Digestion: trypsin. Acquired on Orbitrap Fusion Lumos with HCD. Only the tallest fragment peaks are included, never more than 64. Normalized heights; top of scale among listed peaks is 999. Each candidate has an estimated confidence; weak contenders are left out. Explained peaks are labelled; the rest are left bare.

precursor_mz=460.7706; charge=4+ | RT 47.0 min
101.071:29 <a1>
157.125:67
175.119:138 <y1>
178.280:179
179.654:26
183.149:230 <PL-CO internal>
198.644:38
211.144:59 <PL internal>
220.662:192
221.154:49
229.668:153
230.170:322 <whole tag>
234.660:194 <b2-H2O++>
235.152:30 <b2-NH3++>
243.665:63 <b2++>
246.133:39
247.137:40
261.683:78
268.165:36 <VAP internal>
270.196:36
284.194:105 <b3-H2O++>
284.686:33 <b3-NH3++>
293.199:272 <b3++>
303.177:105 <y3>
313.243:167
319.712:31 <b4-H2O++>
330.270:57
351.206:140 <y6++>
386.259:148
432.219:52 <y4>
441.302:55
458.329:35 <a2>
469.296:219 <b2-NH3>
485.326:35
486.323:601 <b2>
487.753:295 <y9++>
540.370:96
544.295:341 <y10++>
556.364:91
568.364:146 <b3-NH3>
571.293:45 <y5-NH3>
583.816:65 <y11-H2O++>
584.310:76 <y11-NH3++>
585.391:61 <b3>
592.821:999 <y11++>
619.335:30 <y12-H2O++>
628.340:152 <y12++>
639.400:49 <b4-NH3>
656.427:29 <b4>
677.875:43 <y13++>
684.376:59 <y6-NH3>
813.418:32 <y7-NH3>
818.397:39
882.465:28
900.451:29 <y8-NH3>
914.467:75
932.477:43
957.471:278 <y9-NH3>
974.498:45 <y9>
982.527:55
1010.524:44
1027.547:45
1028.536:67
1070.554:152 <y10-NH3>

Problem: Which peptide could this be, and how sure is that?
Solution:
#1 QK[TMT6plex]VAPLGSELREGAR 0.99